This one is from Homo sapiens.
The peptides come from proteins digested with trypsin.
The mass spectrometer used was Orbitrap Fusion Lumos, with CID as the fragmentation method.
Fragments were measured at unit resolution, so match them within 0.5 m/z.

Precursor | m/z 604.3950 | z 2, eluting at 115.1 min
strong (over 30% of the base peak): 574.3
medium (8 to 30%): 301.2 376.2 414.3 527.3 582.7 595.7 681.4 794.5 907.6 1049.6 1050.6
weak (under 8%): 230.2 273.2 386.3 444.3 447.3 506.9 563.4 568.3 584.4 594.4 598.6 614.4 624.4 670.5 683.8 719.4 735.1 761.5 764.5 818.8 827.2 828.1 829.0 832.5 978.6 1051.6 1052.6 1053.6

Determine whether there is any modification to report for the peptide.
Reportable modification: yes; a TMT 6/10/11-plex tag on the N-terminus and a TMT 6/10/11-plex tag on K7.

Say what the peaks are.
a1	273.2
b1	301.2
y1	376.2
a2	386.3
b2	414.3
y2	447.3
b3	527.3
y3	594.4
p-H2O^2+	595.7
b4	614.4
y4	681.4
b5	761.5
y5	794.5
b6	832.5
y6	907.6

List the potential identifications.
1. (tmt)-AILSFAK(tmt) - 99%

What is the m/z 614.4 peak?
m/z 614.4 is b4: the first 4 residues (AILS), charge 1+.

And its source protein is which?
E3 ubiquitin-protein ligase SHPRH (SHPRH, Q149N8), residues 1303 to 1309; it is shared, with other genes numbering 1.